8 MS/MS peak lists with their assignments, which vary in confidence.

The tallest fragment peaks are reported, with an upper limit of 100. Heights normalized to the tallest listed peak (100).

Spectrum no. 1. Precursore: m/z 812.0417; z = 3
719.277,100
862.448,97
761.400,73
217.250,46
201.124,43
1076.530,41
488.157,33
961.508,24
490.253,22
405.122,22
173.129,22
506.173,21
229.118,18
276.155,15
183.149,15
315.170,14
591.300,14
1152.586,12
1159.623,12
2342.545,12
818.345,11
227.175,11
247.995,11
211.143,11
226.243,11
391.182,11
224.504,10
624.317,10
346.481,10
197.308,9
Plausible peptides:
- C(+57.02)N(-17.03)FTNVVETYFDVTGLTVDEK, probability 70%
Explained peaks: y2 +EK 276.16 | y3 +D 391.18 | y4 +V 490.25 | y5 +T 591.30 | y7 +GL 761.40 | y8 +T 862.45 | y9 +V 961.51 | y10 +D 1076.53 | b3 +C(+57.02)N(-17.03)F 405.12 | b4 +T 506.17 | b6 +NV 719.28 | b7 +V 818.35 | b4-18 488.16 | internal VT-28 173.13 | internal VT 201.12 | internal VE 229.12

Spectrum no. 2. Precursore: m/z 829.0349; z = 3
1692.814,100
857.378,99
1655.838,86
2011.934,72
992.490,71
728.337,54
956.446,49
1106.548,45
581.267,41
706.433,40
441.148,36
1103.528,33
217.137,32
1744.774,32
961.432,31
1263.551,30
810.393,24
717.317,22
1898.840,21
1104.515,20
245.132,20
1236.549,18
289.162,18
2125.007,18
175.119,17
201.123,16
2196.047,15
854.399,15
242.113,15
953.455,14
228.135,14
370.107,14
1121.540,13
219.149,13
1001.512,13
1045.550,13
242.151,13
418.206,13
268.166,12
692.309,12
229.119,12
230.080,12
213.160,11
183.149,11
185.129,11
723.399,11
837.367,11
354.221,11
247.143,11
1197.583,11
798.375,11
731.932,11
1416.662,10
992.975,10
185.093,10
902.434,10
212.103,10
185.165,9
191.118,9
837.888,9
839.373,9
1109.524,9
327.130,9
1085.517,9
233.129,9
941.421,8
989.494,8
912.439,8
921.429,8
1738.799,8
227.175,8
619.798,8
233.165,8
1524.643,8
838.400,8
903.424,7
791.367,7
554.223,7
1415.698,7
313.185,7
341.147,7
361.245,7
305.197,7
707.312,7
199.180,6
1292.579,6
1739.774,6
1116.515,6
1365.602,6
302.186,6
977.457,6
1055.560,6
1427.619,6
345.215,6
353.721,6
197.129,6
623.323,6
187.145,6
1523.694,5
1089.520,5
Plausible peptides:
- MILDTTGNDPYC(+57.02)FVEFYENR as its M+1 isotope, probability 99%
Modified residues: carbamidomethylation on C12; Matched intensity: 27%; Source protein: Cytotoxic granule-associated RNA-binding protein 1,-like (tia1l, Q7ZVM6); Taxon: Danio rerio
Explained peaks: y1 +R 175.12 | y2 +N 289.16 | y3 +E 418.21 | y4 +Y 581.27 | y5 +F 728.34 | y6 +E 857.38 | y7 +V 956.45 | y8 +F 1103.53 | y9 +C(+57.02) 1263.55 | b2 +MI 245.13 | b9 961.43 | y6-18 839.37 | y8-18 1085.52 | a2 217.14 | internal NDP 327.13 | internal FYEN 554.22

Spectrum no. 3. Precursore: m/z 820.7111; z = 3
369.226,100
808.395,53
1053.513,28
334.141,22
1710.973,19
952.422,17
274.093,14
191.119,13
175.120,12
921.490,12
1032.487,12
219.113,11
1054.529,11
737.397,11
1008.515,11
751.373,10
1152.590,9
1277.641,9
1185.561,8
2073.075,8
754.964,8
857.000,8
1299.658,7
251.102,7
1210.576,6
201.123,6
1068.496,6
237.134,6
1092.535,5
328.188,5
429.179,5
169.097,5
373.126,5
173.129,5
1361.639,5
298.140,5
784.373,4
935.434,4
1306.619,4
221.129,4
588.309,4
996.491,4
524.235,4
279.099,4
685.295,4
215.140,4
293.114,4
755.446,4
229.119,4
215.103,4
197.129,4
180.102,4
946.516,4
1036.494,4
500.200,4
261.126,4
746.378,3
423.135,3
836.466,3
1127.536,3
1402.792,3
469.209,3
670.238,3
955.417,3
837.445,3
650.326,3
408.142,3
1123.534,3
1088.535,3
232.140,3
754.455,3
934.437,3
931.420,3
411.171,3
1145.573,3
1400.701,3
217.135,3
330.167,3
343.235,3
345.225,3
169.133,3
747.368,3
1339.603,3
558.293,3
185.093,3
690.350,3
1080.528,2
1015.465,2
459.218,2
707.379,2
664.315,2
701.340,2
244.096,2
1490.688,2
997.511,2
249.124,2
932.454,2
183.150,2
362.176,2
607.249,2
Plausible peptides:
- ALFC(+57.02)DPTFPAESDSLGYNELGR as its M+1 isotope, probability 99%
Modified residues: carbamidomethylation on C4; Matched intensity: 22%; Source protein: calpain-2 (capn8, A0A8M1NYR6); Taxon: Danio rerio
Explained peaks: y1 +R 175.12 | y2 +G 232.14 | y3 +L 345.23 | y5 +NE 588.31 | y6 +Y 751.37 | y7 +G 808.40 | y8 +L 921.49 | y9 +S 1008.52 | y10 +D 1123.53 | y11 +S 1210.58 | y12 +E 1339.60 | b5 607.25 | b8 +PTF 952.42 | y14-17 1490.69 | internal PAE 298.14 | internal FC(+57.02)D 423.14 | internal PAESD 500.20

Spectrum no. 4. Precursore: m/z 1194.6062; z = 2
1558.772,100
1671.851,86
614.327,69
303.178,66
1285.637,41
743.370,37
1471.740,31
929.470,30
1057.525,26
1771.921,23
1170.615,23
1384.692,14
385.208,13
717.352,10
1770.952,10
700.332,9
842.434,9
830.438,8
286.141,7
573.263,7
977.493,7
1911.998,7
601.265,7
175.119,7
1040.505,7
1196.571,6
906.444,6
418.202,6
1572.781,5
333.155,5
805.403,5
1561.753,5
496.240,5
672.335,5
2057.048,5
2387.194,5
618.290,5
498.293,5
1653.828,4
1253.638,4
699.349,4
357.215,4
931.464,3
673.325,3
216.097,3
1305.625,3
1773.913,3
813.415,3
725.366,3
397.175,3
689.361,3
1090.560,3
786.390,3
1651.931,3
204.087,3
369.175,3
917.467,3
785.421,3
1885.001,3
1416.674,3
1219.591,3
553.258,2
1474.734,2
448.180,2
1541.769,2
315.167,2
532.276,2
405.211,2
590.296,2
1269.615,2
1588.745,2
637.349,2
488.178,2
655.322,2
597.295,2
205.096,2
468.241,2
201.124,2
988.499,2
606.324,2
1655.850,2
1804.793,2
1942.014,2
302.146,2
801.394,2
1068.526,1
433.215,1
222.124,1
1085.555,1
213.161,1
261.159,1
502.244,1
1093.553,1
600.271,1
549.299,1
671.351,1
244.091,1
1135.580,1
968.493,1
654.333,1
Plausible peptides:
- FGQN(+0.98)GLVISSVDIQSVEPVDQR, probability 98%
Modified residues: deamidation on N4; Matched intensity: 78%; Source protein: Major vault protein (mvp, Q6P3L0); Taxon: Danio rerio
Explained peaks: y1 +R 175.12 | y2 +Q 303.18 | y3 +D 418.20 | y5 +PV 614.33 | y6 +E 743.37 | y7 +V 842.43 | y8 +S 929.47 | y9 +Q 1057.53 | y10 +I 1170.62 | y11 +D 1285.64 | y12 +V 1384.69 | y13 +S 1471.74 | y14 +S 1558.77 | y15 +I 1671.85 | y16 +V 1770.95 | b2 +FG 205.10 | b3 +Q 333.16 | b4 +N(+0.98) 448.18 | b6 +GL 618.29 | b7 +V 717.35 | b8 +I 830.44 | b9 +S 917.47 | y5-17 597.30 | y6-18 725.37 | y9-17 1040.51 | y14-17 1541.77 | y15-18 1653.83 | b5-17 488.18 | b6-18 600.27 | b6-17 601.27 | b7-18 699.35 | b7-17 700.33 | b8-17 813.42 | b11-18 1085.56 | a6 590.30 | a7 689.36 | internal IS 201.12 | internal LV 213.16 | internal QS 216.10 | internal QN(+0.98) 244.09 | internal N(+0.98)GL 286.14 | internal QSV 315.17 | internal N(+0.98)GLV 385.21

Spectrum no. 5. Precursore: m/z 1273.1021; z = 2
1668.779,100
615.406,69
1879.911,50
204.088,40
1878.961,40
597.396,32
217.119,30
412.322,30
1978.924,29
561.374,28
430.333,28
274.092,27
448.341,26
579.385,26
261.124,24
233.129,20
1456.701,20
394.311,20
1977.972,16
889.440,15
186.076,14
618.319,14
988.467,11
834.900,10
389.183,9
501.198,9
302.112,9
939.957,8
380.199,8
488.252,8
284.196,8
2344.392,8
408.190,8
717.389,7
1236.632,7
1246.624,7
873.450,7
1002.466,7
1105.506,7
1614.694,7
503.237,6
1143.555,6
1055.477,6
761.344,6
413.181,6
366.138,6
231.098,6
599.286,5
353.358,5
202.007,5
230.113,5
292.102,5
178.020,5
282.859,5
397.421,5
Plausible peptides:
- EEPYFPLPDGYSFIGDVSLENR as its M+1 isotope, probability 90%
Modified residues: none; Matched intensity: 23%; Source protein: Heterogeneous nuclear ribonucleoprotein U-like 1 (hnrnpul1, Q6NUT5); Taxon: Danio rerio
Explained peaks: y5 618.32 | y6 +V 717.39 | y8 +GD 889.44 | y11 +SFI 1236.63 | y13 +GY 1456.70 | y15 +PD 1668.78 | y15^2 834.90 | y17^2 +PL 939.96 | y20^2 +PYF 1143.56 | b4-18 501.20 | a2 231.10 | internal PYF 408.19

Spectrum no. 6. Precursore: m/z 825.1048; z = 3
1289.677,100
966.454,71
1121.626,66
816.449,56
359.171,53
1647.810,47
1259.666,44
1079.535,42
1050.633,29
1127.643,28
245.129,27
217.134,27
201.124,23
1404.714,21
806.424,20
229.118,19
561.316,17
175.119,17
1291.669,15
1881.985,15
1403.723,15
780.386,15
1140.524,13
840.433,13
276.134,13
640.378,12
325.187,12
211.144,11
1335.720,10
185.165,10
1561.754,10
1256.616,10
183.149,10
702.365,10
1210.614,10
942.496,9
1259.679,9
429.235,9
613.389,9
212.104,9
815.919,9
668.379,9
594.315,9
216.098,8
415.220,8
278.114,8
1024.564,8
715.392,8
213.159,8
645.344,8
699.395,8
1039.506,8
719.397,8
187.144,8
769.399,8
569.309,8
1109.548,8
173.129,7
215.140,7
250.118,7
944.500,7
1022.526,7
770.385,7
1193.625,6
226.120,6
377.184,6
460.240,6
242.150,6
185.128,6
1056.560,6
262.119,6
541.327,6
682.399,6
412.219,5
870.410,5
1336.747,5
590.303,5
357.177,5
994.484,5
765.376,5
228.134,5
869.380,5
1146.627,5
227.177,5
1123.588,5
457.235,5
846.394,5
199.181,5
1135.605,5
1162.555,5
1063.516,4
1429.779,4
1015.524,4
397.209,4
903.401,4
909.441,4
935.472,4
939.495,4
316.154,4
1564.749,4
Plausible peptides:
- GSPAVVEQYLGIPFAQPPVGPH(+57.02)R, probability 35%
Explained peaks: y1 +R 175.12 | y6 719.40 | y7 +P 816.45 | y8 +Q 944.50 | y11 +PFA 1259.67 | y13 +GI 1429.78 | y13^2 715.39 | b5 412.22 | y6-17 702.37

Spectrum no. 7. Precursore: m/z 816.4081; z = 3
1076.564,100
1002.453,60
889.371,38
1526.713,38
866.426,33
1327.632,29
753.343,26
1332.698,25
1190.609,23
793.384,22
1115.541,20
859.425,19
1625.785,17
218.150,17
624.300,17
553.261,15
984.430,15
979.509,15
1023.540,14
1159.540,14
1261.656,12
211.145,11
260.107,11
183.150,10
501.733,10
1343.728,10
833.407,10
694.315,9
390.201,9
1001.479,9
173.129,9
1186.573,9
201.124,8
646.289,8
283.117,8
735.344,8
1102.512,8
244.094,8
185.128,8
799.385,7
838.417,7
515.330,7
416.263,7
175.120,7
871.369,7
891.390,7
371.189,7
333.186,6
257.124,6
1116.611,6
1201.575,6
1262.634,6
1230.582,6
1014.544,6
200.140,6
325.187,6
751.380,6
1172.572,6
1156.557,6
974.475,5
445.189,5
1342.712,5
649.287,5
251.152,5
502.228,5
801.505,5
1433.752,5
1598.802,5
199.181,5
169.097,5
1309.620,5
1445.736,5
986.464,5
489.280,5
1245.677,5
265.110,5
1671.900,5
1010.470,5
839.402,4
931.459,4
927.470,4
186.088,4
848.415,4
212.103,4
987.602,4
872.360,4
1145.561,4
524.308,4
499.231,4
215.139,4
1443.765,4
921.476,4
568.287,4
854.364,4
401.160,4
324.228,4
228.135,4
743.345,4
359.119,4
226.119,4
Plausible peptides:
- MQGSLEDQIIAANPLLEAYGN(+0.98)AK, probability 98%
Modified residues: deamidation on N21; Matched intensity: 51%
Explained peaks: y2 +AK 218.15 | y4 +GN(+0.98) 390.20 | y5 +Y 553.26 | y6 +A 624.30 | y7 +E 753.34 | y8 +L 866.43 | y9 +L 979.51 | y10 +P 1076.56 | y11 +N 1190.61 | y12 +A 1261.66 | y13 +A 1332.70 | b2 +MQ 260.11 | b6 646.29 | b8 +DQ 889.37 | b9 +I 1002.45 | b10 +I 1115.54 | b11 +A 1186.57 | y2-18 200.14 | y2-17 201.12 | y8-18 848.42 | b5-18 499.23 | b8-18 871.37 | internal PL-28 183.15 | internal IA 185.13 | internal QG 186.09 | internal PL 211.15 | internal NP 212.10 | internal DQ 244.09 | internal AAN 257.12 | internal PLL 324.23 | internal NPL 325.19 | internal PLLEA 524.31

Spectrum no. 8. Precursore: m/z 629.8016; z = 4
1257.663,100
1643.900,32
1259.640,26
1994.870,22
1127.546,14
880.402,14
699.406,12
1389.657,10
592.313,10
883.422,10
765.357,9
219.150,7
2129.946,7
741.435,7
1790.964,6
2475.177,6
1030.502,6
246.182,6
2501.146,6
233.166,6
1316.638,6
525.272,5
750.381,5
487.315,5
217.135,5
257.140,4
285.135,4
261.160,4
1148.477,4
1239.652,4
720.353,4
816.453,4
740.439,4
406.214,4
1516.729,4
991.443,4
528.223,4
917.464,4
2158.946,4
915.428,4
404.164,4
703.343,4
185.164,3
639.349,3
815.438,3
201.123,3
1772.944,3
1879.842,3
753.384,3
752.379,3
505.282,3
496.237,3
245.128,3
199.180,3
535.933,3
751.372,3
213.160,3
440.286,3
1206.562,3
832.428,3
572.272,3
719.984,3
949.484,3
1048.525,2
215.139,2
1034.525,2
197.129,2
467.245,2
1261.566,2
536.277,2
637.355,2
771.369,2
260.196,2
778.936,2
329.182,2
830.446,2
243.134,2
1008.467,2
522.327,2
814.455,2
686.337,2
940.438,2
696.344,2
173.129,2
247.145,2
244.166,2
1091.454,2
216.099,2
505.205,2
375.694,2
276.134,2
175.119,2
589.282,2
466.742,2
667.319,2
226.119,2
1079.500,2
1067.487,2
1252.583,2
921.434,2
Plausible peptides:
- HFNEYRDE(+57.02)LKPFMDDYLVK, probability 30%
- HFNEYRD(+57.02)ELKPFMDDYLVK, probability 30%
- HFNEYRDELK(+57.02)PFMDDYLVK, probability 5%
Explained peaks, taking the likeliest candidate: y2 +VK 246.18 | y4 +YL 522.33 | y5 +D 637.36 | y6 +D 752.38 | y7 +M 883.42 | y8 +F 1030.50 | y9 +P 1127.55 | b2 +HF 285.14 | b4 +NE 528.22 | b8 1148.48 | b9 +L 1261.57 | b10 +K 1389.66 | b11^3 +P 496.24 | b14 +FMD 1879.84 | b14^2 940.44 | b15 +D 1994.87 | b16^3 +Y 719.98 | a2 257.14

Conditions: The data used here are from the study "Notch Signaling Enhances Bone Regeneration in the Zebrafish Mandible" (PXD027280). The biological source of the sample is Danio rerio. The proteins had been digested by trypsin. The experiment used Q Exactive HF as its mass spectrometer. Fragments with a clear isotope pattern were recalculated as singly charged ions.